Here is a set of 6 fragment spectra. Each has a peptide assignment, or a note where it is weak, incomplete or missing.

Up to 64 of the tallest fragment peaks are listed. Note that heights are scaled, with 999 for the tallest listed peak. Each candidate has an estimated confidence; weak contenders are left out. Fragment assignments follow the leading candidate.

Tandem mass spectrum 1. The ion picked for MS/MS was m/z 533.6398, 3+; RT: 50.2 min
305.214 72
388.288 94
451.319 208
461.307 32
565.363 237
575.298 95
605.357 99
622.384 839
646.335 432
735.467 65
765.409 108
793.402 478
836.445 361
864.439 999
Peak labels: y1 +K[+304.2071] (451.319), y2 +N (565.363), y3 +G (622.384), y4 +I (735.467), b5 (575.298), b6 +A (646.335), b7 +F (793.402), b8 +A (864.439), y3-NH3 (605.357), a7 (765.409), a8 (836.445), cleaved tag (305.214)
Putative IDs: {"RSSIMAFAIGNK[+304.2071]": "99%"}

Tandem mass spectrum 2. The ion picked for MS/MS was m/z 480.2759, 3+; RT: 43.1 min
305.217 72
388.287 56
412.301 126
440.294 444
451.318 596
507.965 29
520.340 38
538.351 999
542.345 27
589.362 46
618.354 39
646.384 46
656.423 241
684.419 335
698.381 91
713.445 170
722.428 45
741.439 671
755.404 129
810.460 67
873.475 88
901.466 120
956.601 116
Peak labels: y1 +K[+304.2071] (451.318), y2 +S (538.351), y3 +C[+57.0215] (698.381), y4 +G (755.404), b4 (440.294), b6 +PF (684.419), b7 +G (741.439), b8 +C[+57.0215] (901.466), y2-H2O (520.340), a4 (412.301), a6 (656.423), a7 (713.445), a8 (873.475)
Putative IDs: {"LRGLPFGC[+57.0215]SK[+304.2071]": "99%"}

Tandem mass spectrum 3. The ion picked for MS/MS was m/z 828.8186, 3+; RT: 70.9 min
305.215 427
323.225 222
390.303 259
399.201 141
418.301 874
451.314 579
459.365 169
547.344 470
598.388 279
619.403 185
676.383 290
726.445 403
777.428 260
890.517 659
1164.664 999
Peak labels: y1 +K[+304.2071] (451.314), y2 +F (598.388), y3 +Q (726.445), b1 +[+304.2071]-L (418.301), b2 +E (547.344), b3 +E (676.383), b4 +T (777.428), b5 +L (890.517), a1 (390.303), cleaved tag (305.215)
Putative IDs: {"[+304.2071]-LEETLPVIRSVSEQFK[+304.2071] picked at isotope +1": "99%"}

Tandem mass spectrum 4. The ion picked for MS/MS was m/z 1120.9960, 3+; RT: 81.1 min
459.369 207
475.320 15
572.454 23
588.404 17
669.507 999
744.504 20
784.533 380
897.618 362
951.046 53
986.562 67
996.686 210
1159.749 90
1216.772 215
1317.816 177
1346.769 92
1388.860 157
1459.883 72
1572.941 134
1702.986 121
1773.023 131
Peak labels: y8 (1317.816), y9 +A (1388.860), y10 +A (1459.883), b11^2+ (951.046), b12^2+ +A (986.562)
Putative IDs: {"[+304.2071]-QADTK[+304.2071]AIQHLWAAIEIIRNQK[+304.2071] picked at isotope +1": "60%"}

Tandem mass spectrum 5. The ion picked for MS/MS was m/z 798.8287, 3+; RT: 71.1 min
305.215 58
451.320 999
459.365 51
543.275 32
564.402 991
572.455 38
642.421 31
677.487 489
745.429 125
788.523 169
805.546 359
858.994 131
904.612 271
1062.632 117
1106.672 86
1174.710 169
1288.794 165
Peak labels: y1 +K[+304.2071] (451.320), y2 +I (564.402), y3 +L (677.487), y4 +Q (805.546), y5 +V (904.612), y7 +SD (1106.672), b8 (1174.710), b11^2+ +LSD (745.429), b13^2+ +VQ (858.994), y4-NH3 (788.523), cleaved tag (305.215)
Putative IDs: {"[+304.2071]-ISRGTIEILSDVQLIK[+304.2071] picked at isotope +1": "90%"}

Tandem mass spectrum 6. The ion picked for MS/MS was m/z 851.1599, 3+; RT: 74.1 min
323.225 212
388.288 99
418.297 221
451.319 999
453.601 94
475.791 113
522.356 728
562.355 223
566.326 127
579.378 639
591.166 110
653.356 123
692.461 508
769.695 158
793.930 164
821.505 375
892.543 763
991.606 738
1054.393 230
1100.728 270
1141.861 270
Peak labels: y1 +K[+304.2071] (451.319), y2 +Q (579.378), y3 +L (692.461), y4 +E (821.505), y5 +A (892.543), y6 +V (991.606), b1 +[+304.2071]-L (418.297), y2-NH3 (562.355)
Putative IDs: {"[+304.2071]-LLC[+57.0215]EHQFTIIVAELQK[+304.2071] picked at isotope +1": "90%"}

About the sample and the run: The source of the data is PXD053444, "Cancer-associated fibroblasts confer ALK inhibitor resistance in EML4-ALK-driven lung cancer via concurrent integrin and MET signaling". The biological source of the sample is Homo sapiens. The study asks how cancer-associated fibroblasts make EML4-ALK-driven non-small cell lung cancer cells resistant to ALK kinase inhibitors. Cell-type-specific labelling with amino acid precursors (CTAP) was combined with TMTpro 16-plex expression proteomics to compare cancer cells in monoculture and in coculture with fibroblasts, treated with vehicle (DMSO) or an ALK inhibitor, with 4 replicates each. All runs here are high-pH fractions of one multiplexed pool. Urea lysis, reduction/alkylation, Lys-C digestion, TMTpro 16-plex labelling, pooling, high-pH reversed-phase fractionation into 24 concatenated fractions; nanoLC C18 120-min gradient, Q Exactive HF-X, top-20 DDA.